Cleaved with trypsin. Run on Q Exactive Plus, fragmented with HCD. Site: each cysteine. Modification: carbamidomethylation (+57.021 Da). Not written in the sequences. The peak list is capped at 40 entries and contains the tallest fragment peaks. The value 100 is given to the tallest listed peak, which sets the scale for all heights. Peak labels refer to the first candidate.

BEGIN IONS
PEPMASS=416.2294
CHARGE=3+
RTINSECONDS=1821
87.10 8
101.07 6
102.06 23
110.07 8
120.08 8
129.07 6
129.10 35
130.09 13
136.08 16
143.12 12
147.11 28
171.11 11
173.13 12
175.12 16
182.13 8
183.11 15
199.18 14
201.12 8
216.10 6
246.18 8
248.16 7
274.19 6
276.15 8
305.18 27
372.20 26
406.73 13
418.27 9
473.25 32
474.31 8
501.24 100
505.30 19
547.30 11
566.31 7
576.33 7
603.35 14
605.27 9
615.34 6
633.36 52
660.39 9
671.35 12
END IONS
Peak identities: 101.07: int. GA-CO, 102.06: imm E, 129.07: int. GA, 129.10: y1-H2O, 130.09: y1-NH3, 143.12: int. LG-CO, 147.11: y1, 171.11: int. LG, 201.12: y4-NH3^2+, 216.10: int. TN, 248.16: y2, 305.18: y3, 372.20: b3, 418.27: y4, 473.25: a4, 501.24: b4, 505.30: y5, 576.33: y6, 615.34: y7-H2O, 633.36: y7, 671.35: b6
Match: RTNELGASIGTK, confident
Calculated mass: 1245.6677 Da
Precursor mass error: -1.1 ppm
Bond coverage: 9 of 11
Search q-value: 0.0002
Neutral mass: 1245.666 Da
Stretches of unproven order: R1-N3